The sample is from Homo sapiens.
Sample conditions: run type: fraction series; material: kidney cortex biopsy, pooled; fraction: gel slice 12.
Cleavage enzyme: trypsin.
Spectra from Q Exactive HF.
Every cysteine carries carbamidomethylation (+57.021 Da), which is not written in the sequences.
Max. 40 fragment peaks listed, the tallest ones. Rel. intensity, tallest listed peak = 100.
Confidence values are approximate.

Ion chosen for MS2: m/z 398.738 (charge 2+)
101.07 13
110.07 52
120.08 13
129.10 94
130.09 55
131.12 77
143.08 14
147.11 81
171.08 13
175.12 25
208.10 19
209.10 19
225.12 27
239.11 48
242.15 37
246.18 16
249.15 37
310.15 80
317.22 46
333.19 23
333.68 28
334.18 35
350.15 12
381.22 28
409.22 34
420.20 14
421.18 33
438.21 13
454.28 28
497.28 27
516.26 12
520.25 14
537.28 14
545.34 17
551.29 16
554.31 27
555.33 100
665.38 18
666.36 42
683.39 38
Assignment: LQTHAVK (99%)
Calculated mass: 795.4603 Da
Bonds covered: 6 of 6
Source protein: Tubulointerstitial nephritis antigen (TINAG, Q9UJW2)
Position in protein: 408-414
Annotated peaks: immonium Q (101.07), immonium H (110.07), y1-H2O (129.10), y1-NH3 (130.09), y1 (147.11), internal HA (209.10), b2-NH3 (225.12), internal TH (239.11), b2 (242.15), y2 (246.18), internal THA (310.15), y3 (317.22), y6-H2O++ (333.19), y6-NH3++ (333.68), internal THAV (409.22), internal QTHA (438.21), y4 (454.28), b5 (551.29), y5 (555.33), y6-H2O (665.38), y6-NH3 (666.36), y6 (683.39)